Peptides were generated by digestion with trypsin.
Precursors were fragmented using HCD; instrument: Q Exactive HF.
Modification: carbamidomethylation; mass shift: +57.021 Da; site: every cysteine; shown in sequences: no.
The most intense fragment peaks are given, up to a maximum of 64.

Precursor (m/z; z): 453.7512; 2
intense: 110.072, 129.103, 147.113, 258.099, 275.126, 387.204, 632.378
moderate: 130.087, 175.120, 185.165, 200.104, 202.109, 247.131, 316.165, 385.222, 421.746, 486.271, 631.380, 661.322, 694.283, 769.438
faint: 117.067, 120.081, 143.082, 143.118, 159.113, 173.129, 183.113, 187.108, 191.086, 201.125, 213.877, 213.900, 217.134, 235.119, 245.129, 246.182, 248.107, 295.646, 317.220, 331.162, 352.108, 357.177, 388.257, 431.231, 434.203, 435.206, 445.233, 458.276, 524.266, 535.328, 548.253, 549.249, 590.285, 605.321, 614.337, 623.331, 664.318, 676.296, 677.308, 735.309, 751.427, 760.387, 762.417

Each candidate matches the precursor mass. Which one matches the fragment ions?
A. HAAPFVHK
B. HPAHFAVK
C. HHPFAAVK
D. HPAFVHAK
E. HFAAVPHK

C

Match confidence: secure
Fragment ions: y1 +K at 147.113, y2 +V at 246.182, y3 +A at 317.220, y4 +A at 388.257, y5 +F at 535.328, y6 +P at 632.378, y7 +H at 769.438, y7(2+) at 385.222, b2 +HH at 275.126, b5 +PFA at 590.285, b5(2+) at 295.646, b6 +A at 661.322, b6(2+) at 331.162, b7 +V at 760.387, y1-H2O at 129.103, y1-NH3 at 130.087, a2 at 247.131, internal-AA at 143.082, internal-PF-CO at 217.134, internal-HP at 235.119, internal-PF at 245.129, internal-PFA at 316.165, internal-PFAA at 387.204, internal-PFAAV at 486.271, immonium H at 110.072, immonium F at 120.081